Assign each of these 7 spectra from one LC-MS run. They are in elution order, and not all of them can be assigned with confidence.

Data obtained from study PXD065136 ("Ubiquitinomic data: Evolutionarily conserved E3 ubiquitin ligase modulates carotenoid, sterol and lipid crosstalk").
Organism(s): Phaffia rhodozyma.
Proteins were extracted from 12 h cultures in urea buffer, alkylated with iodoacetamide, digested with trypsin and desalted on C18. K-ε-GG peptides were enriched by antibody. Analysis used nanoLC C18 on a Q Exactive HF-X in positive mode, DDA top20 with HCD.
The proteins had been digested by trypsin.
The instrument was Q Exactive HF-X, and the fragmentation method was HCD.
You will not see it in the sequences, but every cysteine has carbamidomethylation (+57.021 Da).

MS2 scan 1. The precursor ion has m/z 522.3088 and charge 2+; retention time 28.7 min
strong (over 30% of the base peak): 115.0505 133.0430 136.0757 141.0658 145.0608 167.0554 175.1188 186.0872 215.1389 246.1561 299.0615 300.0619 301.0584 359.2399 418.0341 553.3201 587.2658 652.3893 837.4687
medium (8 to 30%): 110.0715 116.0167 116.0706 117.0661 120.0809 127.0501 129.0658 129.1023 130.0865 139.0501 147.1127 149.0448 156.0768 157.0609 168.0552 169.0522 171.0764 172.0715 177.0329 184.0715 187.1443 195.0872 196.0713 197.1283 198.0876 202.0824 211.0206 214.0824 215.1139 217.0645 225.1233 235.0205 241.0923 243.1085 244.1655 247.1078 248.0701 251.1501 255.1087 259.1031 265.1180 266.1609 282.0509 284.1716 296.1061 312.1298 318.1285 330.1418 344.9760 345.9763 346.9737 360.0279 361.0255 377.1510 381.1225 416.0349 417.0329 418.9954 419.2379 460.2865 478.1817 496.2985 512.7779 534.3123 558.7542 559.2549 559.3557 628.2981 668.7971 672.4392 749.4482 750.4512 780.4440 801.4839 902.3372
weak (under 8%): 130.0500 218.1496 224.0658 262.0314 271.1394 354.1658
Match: ELEIVK(gg)AK 90%
Matched peaks:
y1-H2O+: 129.1023
y1-NH3+: 130.0865
y1+: 147.1127
a2+: 215.1389
y2+: 218.1496
b2-H2O+: 225.1233
b3-H2O+: 354.1658
y3+: 460.2865
y4+: 559.3557
y5+: 672.4392
y6+: 801.4839

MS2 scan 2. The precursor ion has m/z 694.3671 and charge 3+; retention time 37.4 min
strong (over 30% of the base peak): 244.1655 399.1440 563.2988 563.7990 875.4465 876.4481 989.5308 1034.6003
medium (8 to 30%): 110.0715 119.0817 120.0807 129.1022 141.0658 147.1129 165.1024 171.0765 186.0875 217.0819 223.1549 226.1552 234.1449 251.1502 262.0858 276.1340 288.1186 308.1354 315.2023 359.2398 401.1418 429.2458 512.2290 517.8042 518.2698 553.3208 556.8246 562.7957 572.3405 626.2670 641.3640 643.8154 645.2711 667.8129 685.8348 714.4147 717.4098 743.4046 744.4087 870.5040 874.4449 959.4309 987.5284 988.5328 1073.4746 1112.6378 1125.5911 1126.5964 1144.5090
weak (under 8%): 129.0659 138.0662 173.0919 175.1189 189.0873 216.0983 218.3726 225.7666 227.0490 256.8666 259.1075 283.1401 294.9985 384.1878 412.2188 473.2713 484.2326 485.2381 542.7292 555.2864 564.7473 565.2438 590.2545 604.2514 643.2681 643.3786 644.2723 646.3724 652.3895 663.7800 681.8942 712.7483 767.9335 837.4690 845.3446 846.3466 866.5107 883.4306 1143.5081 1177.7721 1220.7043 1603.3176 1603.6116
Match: TDATSATAAASVPAPKPAPATGK 90%
Matched peaks:
y1-H2O+: 129.1022
y1+: 147.1129
a2+: 189.0873
b2+: 217.0819
b3+: 288.1186
y5+: 473.2713
y11++: 517.8042
y7+: 641.3640
y14++: 646.3724
y15++: 681.8942
y16++: 717.4098
y17++: 767.9335
y9+: 866.5107
y11+: 1034.6003
y13+: 1220.7043

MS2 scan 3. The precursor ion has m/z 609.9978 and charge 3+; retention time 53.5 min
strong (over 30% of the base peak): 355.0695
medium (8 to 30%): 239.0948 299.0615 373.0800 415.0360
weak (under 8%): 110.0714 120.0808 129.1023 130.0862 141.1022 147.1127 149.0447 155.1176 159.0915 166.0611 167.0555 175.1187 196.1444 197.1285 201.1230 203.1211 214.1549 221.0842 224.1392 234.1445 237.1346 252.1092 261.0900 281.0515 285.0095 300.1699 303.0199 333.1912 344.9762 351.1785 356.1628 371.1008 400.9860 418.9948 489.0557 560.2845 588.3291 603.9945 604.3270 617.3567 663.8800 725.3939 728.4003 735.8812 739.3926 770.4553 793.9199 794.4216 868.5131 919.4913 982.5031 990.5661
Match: QLMEGK(gg)EKPQIVWK 60%; or QLMEGKEK(gg)PQIVWK 30%
Matched peaks for the first candidate:
y1-H2O+: 129.1023
y1-NH3+: 130.0862
y1+: 147.1127
W immonium: 159.0915
a2+: 214.1549
b2-H2O+: 224.1392
y2+: 333.1912
b3-NH3+: 356.1628
parent-H2O+++: 603.9945
parent-NH3+++: 604.3270
y10++: 663.8800
y11++: 728.4003
b12-H2O++: 739.3926
y6+: 770.4553
y12++: 793.9199
y12++ iso1: 794.4216

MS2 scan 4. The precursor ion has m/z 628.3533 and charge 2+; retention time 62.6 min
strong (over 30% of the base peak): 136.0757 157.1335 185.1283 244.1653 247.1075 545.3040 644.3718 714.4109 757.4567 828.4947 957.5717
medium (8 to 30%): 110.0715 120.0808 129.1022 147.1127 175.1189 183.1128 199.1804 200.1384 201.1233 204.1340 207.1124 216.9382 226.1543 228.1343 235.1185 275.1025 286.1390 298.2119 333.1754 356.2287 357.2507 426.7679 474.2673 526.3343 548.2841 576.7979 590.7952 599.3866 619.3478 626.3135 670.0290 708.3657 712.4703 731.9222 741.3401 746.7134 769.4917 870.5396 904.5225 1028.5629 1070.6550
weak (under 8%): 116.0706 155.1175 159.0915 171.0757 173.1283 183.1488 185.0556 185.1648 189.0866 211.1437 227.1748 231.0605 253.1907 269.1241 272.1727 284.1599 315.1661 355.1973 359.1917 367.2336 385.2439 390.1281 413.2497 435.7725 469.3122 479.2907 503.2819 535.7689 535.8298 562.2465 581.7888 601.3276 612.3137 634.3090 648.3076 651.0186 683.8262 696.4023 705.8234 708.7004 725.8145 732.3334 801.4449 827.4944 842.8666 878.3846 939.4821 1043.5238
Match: QVLNGLQGIEGK 90%
Matched peaks:
y1-H2O+: 129.1022
y1+: 147.1127
a2+: 200.1384
y2+: 204.1340
b2+: 228.1343
y3-H2O+: 315.1661
y3+: 333.1754
y5+: 503.2819
parent-H2O++: 619.3478
y8+: 801.4449
y10+: 1028.5629

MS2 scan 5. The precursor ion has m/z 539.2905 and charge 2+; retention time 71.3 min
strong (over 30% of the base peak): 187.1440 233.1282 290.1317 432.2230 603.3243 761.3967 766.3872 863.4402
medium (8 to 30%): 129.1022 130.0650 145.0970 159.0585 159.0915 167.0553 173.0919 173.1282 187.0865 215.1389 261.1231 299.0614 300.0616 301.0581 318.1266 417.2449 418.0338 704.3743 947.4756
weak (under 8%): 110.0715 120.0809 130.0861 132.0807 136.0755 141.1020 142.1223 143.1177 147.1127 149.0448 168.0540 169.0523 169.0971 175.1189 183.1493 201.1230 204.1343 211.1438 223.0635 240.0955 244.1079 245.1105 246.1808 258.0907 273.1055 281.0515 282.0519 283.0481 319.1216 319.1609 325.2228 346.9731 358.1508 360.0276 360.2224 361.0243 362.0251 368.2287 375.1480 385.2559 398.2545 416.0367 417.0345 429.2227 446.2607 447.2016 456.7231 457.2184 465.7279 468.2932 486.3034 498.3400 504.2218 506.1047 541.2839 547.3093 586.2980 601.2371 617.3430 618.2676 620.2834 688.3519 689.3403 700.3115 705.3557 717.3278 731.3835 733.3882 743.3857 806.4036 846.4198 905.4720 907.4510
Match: TLPYWGNVK 99%
Matched peaks:
y1-H2O+: 129.1022
y1-NH3+: 130.0861
Y immonium: 136.0755
y1+: 147.1127
W immonium: 159.0915
a2+: 187.1440
b2+: 215.1389
y2+: 246.1808
WGN internal: 358.1508
y3+: 360.2224
y4+: 417.2449
y7++: 432.2230
PYW internal: 447.2016
WGNV internal: 457.2184
PYWG internal: 504.2218
y5-NH3+: 586.2980
y5+: 603.3243
PYWGN internal: 618.2676
y6+: 766.3872
y7-NH3+: 846.4198
y7+: 863.4402
Probably mixed in: MWGSMTPLR, 2+, precursor 539.76. Ions: y1+ 175.1189, b2+ 318.1266, b3+ 375.1480, y3+ 385.2559, y4+ 486.3034, y5+ 617.3430, y6+ 704.3743, y7+ 761.3967, y8+ 947.4756

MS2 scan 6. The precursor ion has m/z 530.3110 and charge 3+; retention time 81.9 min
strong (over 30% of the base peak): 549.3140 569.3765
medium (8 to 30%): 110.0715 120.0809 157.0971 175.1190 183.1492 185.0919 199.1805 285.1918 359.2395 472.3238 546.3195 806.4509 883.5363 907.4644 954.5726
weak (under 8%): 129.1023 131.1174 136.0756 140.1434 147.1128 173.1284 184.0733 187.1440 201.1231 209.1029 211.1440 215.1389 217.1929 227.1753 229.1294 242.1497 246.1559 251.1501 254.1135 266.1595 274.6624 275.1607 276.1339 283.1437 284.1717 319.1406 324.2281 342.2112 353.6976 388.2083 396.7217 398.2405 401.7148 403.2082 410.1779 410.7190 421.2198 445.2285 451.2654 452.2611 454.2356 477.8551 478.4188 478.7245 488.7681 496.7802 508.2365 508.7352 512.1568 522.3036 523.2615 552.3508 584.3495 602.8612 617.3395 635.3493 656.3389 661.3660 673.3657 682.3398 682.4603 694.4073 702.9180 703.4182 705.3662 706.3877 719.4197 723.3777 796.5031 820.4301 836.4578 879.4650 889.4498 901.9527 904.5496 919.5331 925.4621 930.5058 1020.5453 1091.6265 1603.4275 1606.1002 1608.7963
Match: SPSLLHASNLPILAR 99%
Matched peaks:
H immonium: 110.0715
a2+: 157.0971
SL-CO internal: 173.1284
y1+: 175.1190
LP-CO internal: 183.1492
b2+: 185.0919
LL-CO internal: 199.1805
SL internal: 201.1231
HA internal: 209.1029
LP internal: 211.1440
LL internal: 227.1753
y2-NH3+: 229.1294
y2+: 246.1559
LH internal: 251.1501
b3-H2O+: 254.1135
y5++: 285.1918
LPI internal: 324.2281
y3-NH3+: 342.2112
b7++: 353.6976
y3+: 359.2395
b8-H2O++: 388.2083
HASN internal: 410.1779
b9-H2O++: 445.2285
SLLH internal: 451.2654
b9++: 454.2356
y4+: 472.3238
y10++: 546.3195
y5-NH3+: 552.3508
y5+: 569.3765
y11++: 602.8612
b6-H2O+: 617.3395
b6+: 635.3493
y6+: 682.4603
y13-NH3++: 694.4073
y13++: 702.9180
y13++ iso1: 703.4182
b7+: 706.3877
y7+: 796.5031
a9+: 879.4650
y8+: 883.5363
b9-H2O+: 889.4498
b9+: 907.4644
y9+: 954.5726
b10+: 1020.5453
y10+: 1091.6265

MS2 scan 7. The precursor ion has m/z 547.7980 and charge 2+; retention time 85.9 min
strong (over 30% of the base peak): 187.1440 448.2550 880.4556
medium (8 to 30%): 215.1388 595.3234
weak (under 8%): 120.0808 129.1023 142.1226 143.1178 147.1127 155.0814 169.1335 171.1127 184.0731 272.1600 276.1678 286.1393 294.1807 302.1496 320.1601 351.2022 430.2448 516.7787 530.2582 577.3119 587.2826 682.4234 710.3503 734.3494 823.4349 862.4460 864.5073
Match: TIGLDFPGFK 99%
Matched peaks:
F immonium: 120.0808
y1-H2O+: 129.1023
IG-CO internal: 143.1178
y1+: 147.1127
PG internal: 155.0814
IG internal: 171.1127
a2+: 187.1440
b2+: 215.1388
b3+: 272.1600
y2-H2O+: 276.1678
GLD internal: 286.1393
y2+: 294.1807
FPG internal: 302.1496
y3+: 351.2022
y4-H2O+: 430.2448
y4+: 448.2550
y5+: 595.3234
y6+: 710.3503
y7+: 823.4349
y8-H2O+: 862.4460
y8+: 880.4556